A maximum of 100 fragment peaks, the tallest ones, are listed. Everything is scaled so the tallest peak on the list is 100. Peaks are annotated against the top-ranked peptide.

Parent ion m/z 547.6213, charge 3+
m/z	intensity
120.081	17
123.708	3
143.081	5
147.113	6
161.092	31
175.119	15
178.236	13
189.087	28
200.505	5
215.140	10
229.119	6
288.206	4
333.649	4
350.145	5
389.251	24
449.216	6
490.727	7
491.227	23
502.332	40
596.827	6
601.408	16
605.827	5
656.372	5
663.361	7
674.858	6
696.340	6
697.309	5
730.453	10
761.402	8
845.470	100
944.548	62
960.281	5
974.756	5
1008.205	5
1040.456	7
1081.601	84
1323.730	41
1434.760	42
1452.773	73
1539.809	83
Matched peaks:
175.119,y1+ +R
288.206,y2+ +L
389.251,y3+ +T
502.332,y4+ +L
601.408,y5+ +V
730.453,y6+ +E
845.470,y7+ +D
944.548,y8+ +V
1081.601,y9+ +H
605.827,y10++ +E
1323.730,y11+ +L
1452.773,y12+ +E
1539.809,y13+ +S
189.087,b2+ +TS
697.309,b6+
1040.456,b9+ +VDE
596.827,y10-H2O++
1434.760,y12-H2O+
761.402,y13-H2O++
161.092,a2+
215.140,int(LT)
229.119,int(EV)
Proposed peptides:
1. TSELEHVDEVLTLR | 0.99
PTMs: none | Monoisotopic mass: 1639.8417 Da | Precursor mass error: +0.2 ppm | Cleavages seen: 13 of 13 | Order not shown by the fragments: none

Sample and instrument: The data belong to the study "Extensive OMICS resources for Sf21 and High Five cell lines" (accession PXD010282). Species in the dataset: Spodoptera frugiperda and Trichoplusia ni. Sample conditions: strain: High Five; material: cells; extract: tryptic peptides, high pH reversed-phase prefractionated; method: MaxQuant Andromeda peak list, HCD FTMS. Enzyme used for proteolysis: trypsin. Fragment m/z values are singly charged equivalents where a charge could be assigned, and as recorded otherwise.